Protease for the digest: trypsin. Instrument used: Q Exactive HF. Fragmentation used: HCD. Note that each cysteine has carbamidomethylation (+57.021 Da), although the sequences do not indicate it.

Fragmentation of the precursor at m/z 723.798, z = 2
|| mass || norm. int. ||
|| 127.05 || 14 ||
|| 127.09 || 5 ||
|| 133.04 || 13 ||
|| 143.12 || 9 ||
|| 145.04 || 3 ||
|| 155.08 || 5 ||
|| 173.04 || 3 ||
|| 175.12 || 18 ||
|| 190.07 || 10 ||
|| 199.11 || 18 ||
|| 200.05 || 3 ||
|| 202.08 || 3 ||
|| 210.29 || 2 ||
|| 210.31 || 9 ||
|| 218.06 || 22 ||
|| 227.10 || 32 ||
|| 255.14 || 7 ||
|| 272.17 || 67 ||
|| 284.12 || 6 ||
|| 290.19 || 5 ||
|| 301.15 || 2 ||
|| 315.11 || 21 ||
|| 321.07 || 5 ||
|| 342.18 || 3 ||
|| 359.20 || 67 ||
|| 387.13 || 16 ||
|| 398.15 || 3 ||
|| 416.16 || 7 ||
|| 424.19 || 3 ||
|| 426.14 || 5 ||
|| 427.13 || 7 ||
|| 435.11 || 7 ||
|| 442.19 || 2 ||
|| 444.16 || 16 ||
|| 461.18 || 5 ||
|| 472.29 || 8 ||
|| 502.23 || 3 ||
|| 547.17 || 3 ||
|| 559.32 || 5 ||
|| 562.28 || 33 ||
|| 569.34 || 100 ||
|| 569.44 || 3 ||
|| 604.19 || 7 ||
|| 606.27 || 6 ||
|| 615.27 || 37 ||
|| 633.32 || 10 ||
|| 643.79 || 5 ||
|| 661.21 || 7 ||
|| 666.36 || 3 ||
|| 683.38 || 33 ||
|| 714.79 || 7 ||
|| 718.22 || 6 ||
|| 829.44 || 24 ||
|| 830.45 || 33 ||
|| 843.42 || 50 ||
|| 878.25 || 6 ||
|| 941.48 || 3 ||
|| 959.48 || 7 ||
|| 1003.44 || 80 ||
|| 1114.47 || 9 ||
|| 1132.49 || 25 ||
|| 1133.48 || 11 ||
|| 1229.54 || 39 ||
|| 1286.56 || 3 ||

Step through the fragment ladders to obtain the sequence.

The neutral mass is 1445.581 Da for the 2+ precursor at m/z 723.798.

Beginning at water plus a proton (19.018), read the y ions from the C-terminus:
y1 175.12: +156.10 = R
y2 272.17: +97.05 = P
y3 359.20: +87.03 = S
y4 472.29: +113.09 = L/I
y5 569.34: +97.05 = P
y6 683.38: +114.04 = N
y7 843.42: +160.04 = C(+57.02)
y8 1003.44: +160.02 = C(+57.02)
y9 1132.49: +129.05 = E
y10 1229.54: +97.05 = P
y11 1286.56: +57.02 = G
The whole peptide (MH+) lies 160.03 above the last y ion, matching C(+57.02)

b series read N-terminus first; origin at a proton (1.007):
b2 218.06: +217.05 = a gap that fits C(+57.02) + G (order open)
b3 315.11: +97.05 = P
b4 444.16: +129.05 = E
b5 604.19: +160.03 = C(+57.02)
b7 878.25: +274.06 = a gap that fits C(+57.02) + N (order open)

Peptide match CGPECCNPISPR; calc. mass 1445.585 Da. The ladders do not distinguish L from I.

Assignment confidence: very strong
Explained peaks: 175.12 -> y1; 272.17 -> y2; 359.20 -> y3; 472.29 -> y4; 569.34 -> y5; 683.38 -> y6; 843.42 -> y7; 1003.44 -> y8; 502.23 -> y8++; 1132.49 -> y9; 1229.54 -> y10; 615.27 -> y10++; 1286.56 -> y11; 643.79 -> y11++; 218.06 -> b2; 315.11 -> b3; 444.16 -> b4; 604.19 -> b5; 878.25 -> b7; 255.14 -> y2-NH3; 342.18 -> y3-NH3; 666.36 -> y6-NH3; 1114.47 -> y9-H2O; 606.27 -> y10-H2O++; 200.05 -> b2-H2O; 426.14 -> b4-H2O; 133.04 -> a1; 190.07 -> a2; 416.16 -> a4; 714.79 -> precursor-H2O++; 127.09 -> int(GP-CO); 155.08 -> int(GP); 199.11 -> int(PE-CO); 227.10 -> int(PE); 284.12 -> int(GPE); 321.07 -> int(CC); 387.13 -> int(PEC); 435.11 -> int(CCN); 547.17 -> int(PECC); 661.21 -> int(PECCN)